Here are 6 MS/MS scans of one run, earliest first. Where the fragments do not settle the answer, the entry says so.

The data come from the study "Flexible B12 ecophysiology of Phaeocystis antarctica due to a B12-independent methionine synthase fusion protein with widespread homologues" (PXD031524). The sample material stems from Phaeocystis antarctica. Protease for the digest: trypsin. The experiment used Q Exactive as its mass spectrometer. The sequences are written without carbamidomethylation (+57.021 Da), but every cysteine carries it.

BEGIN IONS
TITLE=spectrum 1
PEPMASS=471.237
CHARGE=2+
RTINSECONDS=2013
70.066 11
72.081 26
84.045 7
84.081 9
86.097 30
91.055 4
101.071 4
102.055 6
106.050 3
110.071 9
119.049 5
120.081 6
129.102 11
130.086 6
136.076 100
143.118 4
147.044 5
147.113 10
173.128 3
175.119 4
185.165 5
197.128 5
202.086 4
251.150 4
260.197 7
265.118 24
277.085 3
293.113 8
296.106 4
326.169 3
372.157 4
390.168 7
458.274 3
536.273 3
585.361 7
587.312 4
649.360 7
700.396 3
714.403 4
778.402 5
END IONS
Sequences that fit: unidentified
Measured neutral mass: 940.459 Da

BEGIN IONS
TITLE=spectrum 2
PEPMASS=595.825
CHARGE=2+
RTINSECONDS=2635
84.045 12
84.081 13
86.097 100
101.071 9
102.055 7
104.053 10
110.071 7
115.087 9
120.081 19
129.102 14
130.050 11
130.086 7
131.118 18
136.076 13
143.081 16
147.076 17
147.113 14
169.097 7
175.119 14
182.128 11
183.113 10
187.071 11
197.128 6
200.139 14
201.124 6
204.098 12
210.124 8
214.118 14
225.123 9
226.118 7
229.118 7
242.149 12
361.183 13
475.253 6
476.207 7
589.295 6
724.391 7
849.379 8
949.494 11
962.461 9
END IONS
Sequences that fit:
- LQPQTTDFIK 55%
Measured neutral mass: 1189.635 Da
Ion assignments:
84.05: immonium Q-NH3
84.08: immonium K-NH3
86.10: immonium L/I
101.07: immonium Q
120.08: immonium F
129.10: y1-H2O
130.09: y1-NH3
147.11: y1
225.12: b2-NH3
242.15: b2
475.25: y8++
724.39: y6
949.49: y8

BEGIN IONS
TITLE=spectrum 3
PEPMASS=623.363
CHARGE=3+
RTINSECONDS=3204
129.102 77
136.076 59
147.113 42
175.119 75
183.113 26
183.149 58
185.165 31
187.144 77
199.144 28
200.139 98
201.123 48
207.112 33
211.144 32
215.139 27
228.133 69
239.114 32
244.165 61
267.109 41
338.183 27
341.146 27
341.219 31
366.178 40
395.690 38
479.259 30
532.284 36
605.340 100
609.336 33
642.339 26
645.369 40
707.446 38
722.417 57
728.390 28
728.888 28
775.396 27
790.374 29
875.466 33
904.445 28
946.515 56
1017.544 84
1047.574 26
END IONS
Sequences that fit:
- GIKM[Oxidation]TILEERALRPPK 50%
Measured neutral mass: 1867.067 Da
Ion assignments:
129.10: y1-H2O
147.11: y1
244.17: y2
341.22: y3

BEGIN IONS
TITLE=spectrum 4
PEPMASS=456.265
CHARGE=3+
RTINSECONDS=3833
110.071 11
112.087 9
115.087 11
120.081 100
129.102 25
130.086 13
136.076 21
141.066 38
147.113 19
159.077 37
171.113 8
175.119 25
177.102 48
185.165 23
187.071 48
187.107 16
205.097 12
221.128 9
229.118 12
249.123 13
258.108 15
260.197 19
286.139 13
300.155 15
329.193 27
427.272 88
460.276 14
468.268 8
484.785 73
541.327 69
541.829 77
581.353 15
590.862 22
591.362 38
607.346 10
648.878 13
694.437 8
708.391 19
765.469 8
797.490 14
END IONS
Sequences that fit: none found
Measured neutral mass: 1365.773 Da

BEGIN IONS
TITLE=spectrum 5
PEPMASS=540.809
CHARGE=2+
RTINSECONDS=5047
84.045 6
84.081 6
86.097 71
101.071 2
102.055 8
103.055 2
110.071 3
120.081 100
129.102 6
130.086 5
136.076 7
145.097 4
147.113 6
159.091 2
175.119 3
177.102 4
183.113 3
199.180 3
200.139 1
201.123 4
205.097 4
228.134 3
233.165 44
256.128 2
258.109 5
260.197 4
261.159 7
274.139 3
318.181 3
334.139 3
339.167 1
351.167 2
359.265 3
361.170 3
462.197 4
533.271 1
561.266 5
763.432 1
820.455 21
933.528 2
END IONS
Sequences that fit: no reliable match
Measured neutral mass: 1079.603 Da

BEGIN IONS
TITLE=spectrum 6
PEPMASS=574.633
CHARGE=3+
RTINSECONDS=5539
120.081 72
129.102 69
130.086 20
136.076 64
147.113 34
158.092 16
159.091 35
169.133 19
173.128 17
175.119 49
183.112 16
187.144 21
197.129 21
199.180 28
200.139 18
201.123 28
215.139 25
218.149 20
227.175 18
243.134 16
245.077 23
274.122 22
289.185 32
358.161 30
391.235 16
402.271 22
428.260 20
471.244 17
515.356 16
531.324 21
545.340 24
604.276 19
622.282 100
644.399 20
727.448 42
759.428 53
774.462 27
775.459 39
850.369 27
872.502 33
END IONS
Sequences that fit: unknown
Measured neutral mass: 1720.877 Da